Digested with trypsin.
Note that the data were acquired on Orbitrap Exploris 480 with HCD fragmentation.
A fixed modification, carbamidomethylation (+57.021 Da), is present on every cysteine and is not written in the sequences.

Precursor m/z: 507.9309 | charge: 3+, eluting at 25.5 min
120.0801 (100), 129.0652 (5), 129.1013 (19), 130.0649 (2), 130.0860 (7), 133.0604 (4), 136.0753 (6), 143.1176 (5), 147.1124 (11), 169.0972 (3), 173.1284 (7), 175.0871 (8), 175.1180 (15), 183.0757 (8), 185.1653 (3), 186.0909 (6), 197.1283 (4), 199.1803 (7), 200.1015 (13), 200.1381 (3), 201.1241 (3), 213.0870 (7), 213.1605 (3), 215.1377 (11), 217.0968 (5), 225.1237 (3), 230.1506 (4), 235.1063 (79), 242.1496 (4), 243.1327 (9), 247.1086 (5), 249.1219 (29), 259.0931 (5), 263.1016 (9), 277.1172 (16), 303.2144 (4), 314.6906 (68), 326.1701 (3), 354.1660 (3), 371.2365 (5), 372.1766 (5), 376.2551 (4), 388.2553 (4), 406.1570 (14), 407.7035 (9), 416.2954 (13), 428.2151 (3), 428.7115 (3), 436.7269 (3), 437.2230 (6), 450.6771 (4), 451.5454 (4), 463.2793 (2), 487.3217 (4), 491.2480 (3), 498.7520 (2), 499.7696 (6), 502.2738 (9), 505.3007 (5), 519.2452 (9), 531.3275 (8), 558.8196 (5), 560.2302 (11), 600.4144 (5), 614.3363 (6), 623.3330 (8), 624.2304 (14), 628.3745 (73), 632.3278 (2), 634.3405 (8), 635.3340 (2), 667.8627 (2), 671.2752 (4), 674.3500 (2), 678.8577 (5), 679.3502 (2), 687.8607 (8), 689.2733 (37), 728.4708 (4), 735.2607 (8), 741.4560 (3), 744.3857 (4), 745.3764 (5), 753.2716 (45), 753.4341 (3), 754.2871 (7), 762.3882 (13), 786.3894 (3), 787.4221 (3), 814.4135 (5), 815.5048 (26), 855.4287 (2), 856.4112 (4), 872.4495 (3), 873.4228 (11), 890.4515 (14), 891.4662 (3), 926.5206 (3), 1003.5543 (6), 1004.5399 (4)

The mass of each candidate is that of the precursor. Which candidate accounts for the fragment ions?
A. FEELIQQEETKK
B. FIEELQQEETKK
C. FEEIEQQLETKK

A, that is, FEELIQQEETKK.

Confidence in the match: 0.99
Peak assignments:
m/z 120.0801: imm F
m/z 129.1013: y1-H2O
m/z 130.0860: y1-NH3
m/z 147.1124: y1
m/z 249.1219: a2
m/z 277.1172: b2
m/z 354.1660: internal EEL-H2O
m/z 372.1766: internal EEL
m/z 376.2551: y3
m/z 406.1570: b3
m/z 436.7269: y7-H2O 2+
m/z 437.2230: y7-NH3 2+
m/z 491.2480: a4
m/z 502.2738: y8 2+
m/z 505.3007: y4
m/z 519.2452: b4
m/z 558.8196: y9 2+
m/z 614.3363: y10-H2O 2+
m/z 623.3330: y10 2+
m/z 632.3278: b5
m/z 634.3405: y5
m/z 678.8577: y11-H2O 2+
m/z 679.3502: y11-NH3 2+
m/z 687.8607: y11 2+
m/z 744.3857: y6-H2O
m/z 745.3764: y6-NH3
m/z 762.3882: y6
m/z 872.4495: y7-H2O
m/z 873.4228: y7-NH3
m/z 890.4515: y7
m/z 1003.5543: y8